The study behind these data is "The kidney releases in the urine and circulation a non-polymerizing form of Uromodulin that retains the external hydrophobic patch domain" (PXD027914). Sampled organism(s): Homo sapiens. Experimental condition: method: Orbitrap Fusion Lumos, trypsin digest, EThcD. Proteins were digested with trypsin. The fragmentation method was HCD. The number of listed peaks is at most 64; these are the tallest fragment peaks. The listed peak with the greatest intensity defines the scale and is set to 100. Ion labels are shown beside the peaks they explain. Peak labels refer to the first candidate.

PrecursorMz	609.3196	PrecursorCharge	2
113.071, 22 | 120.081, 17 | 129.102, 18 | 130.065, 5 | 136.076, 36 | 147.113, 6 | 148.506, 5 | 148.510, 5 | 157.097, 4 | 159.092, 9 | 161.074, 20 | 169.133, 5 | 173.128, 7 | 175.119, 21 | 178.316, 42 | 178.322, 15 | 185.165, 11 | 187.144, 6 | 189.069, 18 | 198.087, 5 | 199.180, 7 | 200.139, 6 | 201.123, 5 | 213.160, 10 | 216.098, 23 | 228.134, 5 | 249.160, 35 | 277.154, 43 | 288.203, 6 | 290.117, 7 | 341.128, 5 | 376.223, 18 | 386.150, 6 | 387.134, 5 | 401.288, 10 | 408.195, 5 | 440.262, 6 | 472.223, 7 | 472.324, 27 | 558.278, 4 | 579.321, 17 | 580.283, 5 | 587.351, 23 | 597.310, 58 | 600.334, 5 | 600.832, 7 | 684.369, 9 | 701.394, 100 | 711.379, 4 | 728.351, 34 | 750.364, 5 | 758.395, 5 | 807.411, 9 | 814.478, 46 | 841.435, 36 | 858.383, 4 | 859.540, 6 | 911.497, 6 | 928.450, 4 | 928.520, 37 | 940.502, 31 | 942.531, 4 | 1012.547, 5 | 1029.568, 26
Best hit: unknown